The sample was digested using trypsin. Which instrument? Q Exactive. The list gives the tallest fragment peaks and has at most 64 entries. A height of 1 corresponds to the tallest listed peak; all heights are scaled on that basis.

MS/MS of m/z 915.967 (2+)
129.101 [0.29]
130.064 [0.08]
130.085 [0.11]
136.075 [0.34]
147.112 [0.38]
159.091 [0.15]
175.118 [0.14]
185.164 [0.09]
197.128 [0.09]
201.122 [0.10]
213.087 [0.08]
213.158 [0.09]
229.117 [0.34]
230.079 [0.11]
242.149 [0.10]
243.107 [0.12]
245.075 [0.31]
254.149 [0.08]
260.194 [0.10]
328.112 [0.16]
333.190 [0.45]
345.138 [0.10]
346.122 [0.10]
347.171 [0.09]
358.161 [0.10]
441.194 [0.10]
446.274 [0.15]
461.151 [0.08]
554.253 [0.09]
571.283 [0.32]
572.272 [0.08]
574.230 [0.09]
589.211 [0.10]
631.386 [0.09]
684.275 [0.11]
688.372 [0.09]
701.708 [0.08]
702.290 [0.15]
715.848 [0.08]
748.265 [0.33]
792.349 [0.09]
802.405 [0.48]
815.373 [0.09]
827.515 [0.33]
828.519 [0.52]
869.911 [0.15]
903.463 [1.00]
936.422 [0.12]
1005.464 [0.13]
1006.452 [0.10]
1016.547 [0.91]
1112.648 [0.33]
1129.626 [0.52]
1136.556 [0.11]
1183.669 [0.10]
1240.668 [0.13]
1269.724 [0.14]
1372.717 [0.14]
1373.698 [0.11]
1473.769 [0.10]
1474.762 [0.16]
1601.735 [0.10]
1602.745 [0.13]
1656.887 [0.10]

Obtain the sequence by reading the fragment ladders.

Precursor record: m/z 915.967 | charge 2+ | neutral mass 1829.919 Da.

y series from the C-terminal end, starting value H2O + H+ (19.018):
y1 147.112: +128.094 = K
y2 333.190: +186.078 = W
y3 446.274: +113.084 = L/I
y5 688.372: +242.098 = a gap that could be N + Q
y7 903.463: +215.091 = a gap that could be N + T, or Q + S
y8 1016.547: +113.084 = L/I
y9 1129.626: +113.079 = L/I
y11 1372.717: +243.091 = a gap that could be D + Q, or E + N, or G + W
y12 1473.769: +101.052 = T
What remains between the final y ion and the whole peptide (MH+)? 357.16 = residues not identified by this step

b ladder, read from the N-terminal end, beginning with a proton (1.007):
b2 229.117: +228.110 = a gap that could be D + L/I, or E + V, or M + P
b3 358.161: +129.044 = E
b5 574.230: +216.069 = a gap that could be D + T, or E + S
b6 702.290: +128.060 = Q
b7 815.373: +113.083 = L/I

From b 574.230, y 1372.717 and the neutral mass: 115.01 = D

The steps fix (228.110 Da)ETDQLL(215.091 Da)(242.098 Da)LWK, where a mass stands for residues that they leave open. I and L are not distinguished.

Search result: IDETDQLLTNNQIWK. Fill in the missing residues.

The gap of 228.110 is ID, calculated 228.111.
The gap of 215.091 is TN, calculated 215.091.
The gap of 242.098 is NQ, calculated 242.102.
Peptide mass: 1829.916 Da (calculated).

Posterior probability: 99%
Fragment assignments: 129.101 y1-H2O; 130.085 y1-NH3; 147.112 y1; 159.091 Imm-W; 201.122 a2; 229.117 b2; 242.149 QL internal; 243.107 NQ internal; 245.075 DE internal; 328.112 DET-H2O internal; 333.190 y2; 345.138 TDQ internal; 346.122 DET internal; 358.161 b3; 441.194 b4-H2O; 446.274 y3; 461.151 DETD internal; 574.230 b5; 684.275 b6-H2O; 688.372 y5; 702.290 b6; 815.373 b7; 903.463 y7; 1016.547 y8; 1129.626 y9; 1240.668 y10-NH3; 1372.717 y11; 1473.769 y12; 1474.762 y12 isotope